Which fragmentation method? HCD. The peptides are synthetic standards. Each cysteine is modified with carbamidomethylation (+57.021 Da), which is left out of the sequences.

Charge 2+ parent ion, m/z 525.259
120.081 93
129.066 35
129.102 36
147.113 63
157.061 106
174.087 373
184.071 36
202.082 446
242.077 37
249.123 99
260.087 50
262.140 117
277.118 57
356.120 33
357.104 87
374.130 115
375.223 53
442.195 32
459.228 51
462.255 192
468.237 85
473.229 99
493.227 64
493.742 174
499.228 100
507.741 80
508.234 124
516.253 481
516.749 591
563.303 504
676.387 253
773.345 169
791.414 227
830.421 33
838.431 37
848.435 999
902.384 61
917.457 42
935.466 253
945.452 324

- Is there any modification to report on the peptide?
  None.

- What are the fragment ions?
  129.102 y1-H2O; 147.113 y1; 174.087 a2; 184.071 b2-H2O; 202.082 b2; 242.077 b3-NH3; 260.087 int(SGD); 262.140 y2; 356.120 b4-H2O; 357.104 b4-NH3; 374.130 b4; 375.223 y3; 459.228 y9-H2O++; 462.255 y4; 468.237 y9++; 516.253 precursor-H2O++; 516.749 precursor-NH3++; 563.303 y5; 676.387 y6; 791.414 y7; 830.421 y8-H2O; 848.435 y8; 917.457 y9-H2O; 935.466 y9

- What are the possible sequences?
  NSGDITSLDK
ID confidence: 99%

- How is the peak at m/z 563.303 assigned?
  m/z 563.303 is y5: the last 5 residues (TSLDK), charge 1+.